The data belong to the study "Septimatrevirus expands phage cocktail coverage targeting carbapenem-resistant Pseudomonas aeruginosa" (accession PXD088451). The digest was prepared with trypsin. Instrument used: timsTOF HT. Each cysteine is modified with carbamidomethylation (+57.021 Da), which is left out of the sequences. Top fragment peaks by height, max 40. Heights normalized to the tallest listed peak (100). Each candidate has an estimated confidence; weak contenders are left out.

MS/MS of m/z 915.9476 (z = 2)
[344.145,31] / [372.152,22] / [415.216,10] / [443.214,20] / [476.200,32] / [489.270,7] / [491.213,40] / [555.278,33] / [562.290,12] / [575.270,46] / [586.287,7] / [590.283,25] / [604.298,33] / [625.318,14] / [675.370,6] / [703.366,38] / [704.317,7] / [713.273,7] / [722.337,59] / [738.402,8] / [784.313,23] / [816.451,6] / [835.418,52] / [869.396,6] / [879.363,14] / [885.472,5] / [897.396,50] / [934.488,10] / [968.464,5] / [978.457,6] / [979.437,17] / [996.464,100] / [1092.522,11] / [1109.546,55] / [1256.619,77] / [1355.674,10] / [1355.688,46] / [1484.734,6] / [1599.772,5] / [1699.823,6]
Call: NQEPEDALVLFVEDVN - very strong
Modifications: none
Chemical formula: C80H123N19O30
Monoisotopic mass: 1829.8683 Da
Mass error: +6.7 ppm
Cleavages seen: 10 of 15
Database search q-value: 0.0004
From protein: Capsid and scaffold protein (A0A6M4B771)
Location: 309-324
Neutral mass: 1829.881 Da
Order taken from the database: N1-E3, P4-D6, V15-N16
Peak assignments:
- internal VED, 344.145
- b3, 372.152
- internal VEDV, 443.214
- y4, 476.200
- internal LFVE, 489.270
- internal FVED, 491.213
- y5, 575.270
- internal PEDALV, 625.318
- b6, 713.273
- y6, 722.337
- b7, 784.313
- y7, 835.418
- a8, 869.396
- b8, 897.396
- y8, 934.488
- a9, 968.464
- b9-H2O, 978.457
- b9-NH3, 979.437
- b9, 996.464
- b10-NH3, 1092.522
- b10, 1109.546
- b11, 1256.619
- b12, 1355.688
- b13, 1484.734
- b14, 1599.772
- y15-NH3, 1699.823